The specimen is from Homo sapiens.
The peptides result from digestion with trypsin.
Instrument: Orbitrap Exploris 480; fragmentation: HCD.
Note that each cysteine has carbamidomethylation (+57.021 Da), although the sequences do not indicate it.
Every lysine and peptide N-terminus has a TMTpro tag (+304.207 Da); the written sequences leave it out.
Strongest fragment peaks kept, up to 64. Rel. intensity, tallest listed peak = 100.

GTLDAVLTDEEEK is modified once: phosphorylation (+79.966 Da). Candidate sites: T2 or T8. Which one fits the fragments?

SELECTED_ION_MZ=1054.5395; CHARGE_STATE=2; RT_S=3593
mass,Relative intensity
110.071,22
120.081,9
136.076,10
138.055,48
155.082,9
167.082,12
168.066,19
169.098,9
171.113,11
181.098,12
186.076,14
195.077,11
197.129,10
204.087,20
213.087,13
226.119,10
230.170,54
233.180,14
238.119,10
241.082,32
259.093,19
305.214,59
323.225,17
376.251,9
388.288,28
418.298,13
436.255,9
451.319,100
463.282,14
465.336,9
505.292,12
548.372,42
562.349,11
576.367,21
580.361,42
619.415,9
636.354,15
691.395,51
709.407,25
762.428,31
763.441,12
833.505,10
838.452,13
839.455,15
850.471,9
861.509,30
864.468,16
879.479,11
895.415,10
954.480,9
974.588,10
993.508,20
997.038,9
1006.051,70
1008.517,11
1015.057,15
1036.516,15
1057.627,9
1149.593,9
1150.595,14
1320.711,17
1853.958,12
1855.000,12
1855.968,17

The site that agrees with b3 at 576.367, b5 at 762.428 and b6 at 861.509 is T8 and not T2. The modification is assigned to T8: GTLDAVLT(ph)DEEEK.

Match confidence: 99%
Fragment annotation: intact tag (305.214), y1 (451.319), b2 (463.282), a3 (548.372), y2-H2O (562.349), b3 (576.367), y2 (580.361), b4 (691.395), y3 (709.407), b5 (762.428), a6 (833.505), y4 (838.452), b6 (861.509), b7 (974.588), y6-H3PO4 (1036.516), b8-H3PO4 (1057.627), y7-H3PO4 (1149.593)